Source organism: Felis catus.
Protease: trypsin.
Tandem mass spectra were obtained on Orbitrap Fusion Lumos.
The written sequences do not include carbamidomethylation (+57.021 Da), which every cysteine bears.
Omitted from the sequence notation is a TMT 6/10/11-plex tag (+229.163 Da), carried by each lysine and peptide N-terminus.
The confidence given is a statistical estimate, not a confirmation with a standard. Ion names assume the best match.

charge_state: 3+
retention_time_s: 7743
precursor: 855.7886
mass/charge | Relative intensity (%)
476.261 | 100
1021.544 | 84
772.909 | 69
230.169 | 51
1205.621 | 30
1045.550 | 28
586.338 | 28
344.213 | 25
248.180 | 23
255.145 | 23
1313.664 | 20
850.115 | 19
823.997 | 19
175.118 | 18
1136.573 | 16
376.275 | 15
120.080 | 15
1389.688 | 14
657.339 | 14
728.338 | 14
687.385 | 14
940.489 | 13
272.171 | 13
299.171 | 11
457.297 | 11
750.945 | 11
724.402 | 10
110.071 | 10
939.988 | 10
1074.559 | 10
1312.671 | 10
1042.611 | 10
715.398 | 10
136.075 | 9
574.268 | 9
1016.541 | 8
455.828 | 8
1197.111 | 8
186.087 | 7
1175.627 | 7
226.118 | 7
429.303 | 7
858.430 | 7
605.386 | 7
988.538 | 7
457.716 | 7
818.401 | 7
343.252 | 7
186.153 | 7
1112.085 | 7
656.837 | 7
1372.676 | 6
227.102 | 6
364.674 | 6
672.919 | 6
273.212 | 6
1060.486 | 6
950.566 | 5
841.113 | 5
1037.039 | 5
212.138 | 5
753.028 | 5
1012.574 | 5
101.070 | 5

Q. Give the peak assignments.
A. 175.118: y1 | 272.171: y2 | 476.261: y4 | 1021.544: y9 | 1136.573: y10 | 939.988: y14 2+ | 344.213: b1 | 457.297: b2 | 586.338: b3 | 687.385: b4 | 715.398: b8 2+ | 772.909: b9 2+ | 1045.550: b14 2+ | 255.145: y2-NH3 | 1037.039: b14-NH3 2+ | 429.303: a2 | 850.115: parent-NH3 3+ | 226.118: internal-PQ | 858.430: internal-PQCKN[+0.9840] | 101.070: immonium Q | 120.080: immonium F | 230.169: whole tag | 940.489: y14 2+ M+1

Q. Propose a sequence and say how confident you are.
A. NLETPQCKN[+0.9840]GFLLDGFPR (prob. 99%)

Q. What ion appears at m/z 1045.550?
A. m/z 1045.550 is due to b14 2+, that is, the first 14 residues (NLETPQCKNGFLLD), charge 2+.